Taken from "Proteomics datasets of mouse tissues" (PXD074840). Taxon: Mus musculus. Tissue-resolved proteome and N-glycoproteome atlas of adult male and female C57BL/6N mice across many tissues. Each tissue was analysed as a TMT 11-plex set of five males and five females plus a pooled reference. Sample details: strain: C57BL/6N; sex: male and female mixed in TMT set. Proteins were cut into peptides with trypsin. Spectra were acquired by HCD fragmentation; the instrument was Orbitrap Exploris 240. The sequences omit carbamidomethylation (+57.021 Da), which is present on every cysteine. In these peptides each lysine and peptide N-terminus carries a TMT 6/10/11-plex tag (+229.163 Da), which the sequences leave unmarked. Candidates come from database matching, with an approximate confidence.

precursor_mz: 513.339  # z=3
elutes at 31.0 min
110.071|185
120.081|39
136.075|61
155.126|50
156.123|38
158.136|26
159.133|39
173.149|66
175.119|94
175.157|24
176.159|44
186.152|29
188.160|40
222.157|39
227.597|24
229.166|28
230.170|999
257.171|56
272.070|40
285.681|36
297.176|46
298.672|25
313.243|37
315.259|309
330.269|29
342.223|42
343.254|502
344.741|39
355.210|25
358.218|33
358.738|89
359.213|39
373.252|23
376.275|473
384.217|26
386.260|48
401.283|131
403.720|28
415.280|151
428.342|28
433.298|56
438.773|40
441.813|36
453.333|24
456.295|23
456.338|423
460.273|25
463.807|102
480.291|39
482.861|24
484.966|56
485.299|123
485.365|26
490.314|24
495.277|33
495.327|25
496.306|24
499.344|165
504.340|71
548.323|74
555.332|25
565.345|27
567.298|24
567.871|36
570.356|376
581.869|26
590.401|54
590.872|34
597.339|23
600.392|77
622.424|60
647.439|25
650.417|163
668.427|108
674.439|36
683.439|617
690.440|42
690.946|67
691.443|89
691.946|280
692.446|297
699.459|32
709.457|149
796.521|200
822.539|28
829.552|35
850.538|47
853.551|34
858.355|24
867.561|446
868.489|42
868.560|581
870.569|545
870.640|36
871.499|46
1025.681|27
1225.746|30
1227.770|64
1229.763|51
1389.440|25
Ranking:
- EKLPVHK (prob. 0.45)
- EKIPVHK (prob. 0.45)
Observed mass: 1536.995 Da
Interpreted peaks for the first candidate: 110.07 = H immonium; 230.17 = tag ion; 257.17 = y2^2; 358.74 = b2^2; 359.21 = b1; 376.28 = y1; 415.28 = b3^2; 463.81 = b4^2; 495.33 = y2-H2O; 496.31 = y2-NH3; 504.34 = b5-H2O^2; 581.87 = b6^2; 590.40 = y6^2; 691.44 = y4-H2O; 709.46 = y4; 822.54 = y5; 829.55 = b3; 1025.68 = b5